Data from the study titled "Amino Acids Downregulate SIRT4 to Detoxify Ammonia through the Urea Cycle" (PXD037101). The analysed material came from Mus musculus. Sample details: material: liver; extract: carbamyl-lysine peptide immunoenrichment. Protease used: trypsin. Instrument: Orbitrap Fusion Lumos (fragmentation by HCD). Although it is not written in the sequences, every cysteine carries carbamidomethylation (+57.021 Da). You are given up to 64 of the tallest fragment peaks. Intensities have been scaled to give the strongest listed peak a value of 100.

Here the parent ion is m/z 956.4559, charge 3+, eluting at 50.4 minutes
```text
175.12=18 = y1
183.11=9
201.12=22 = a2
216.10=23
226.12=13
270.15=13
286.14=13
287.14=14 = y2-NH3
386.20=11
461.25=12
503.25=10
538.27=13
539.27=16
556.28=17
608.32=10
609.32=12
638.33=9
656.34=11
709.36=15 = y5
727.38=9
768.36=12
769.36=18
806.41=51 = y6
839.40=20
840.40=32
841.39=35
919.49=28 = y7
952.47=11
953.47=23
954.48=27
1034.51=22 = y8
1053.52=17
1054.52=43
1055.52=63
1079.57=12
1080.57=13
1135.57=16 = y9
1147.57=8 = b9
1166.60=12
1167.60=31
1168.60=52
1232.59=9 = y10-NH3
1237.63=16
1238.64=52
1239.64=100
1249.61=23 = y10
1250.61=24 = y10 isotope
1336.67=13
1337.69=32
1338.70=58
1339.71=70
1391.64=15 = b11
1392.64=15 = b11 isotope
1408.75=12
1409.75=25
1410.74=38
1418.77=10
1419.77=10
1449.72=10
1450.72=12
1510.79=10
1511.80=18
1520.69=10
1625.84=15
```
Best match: EVEEIDRYLEDQVNTDLPYEIER (high, 90%)
Modifications: none
Elemental formula: C124H191N31O47
Precursor error: -1.7 ppm
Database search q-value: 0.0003
Taxon: Mus musculus
Likely interfering peptide: STVNTAVALTLACFGTQR (2+, m/z 955.49): y4 461.25, b5 503.25, y8 952.47, y9 1053.52, y10 1166.60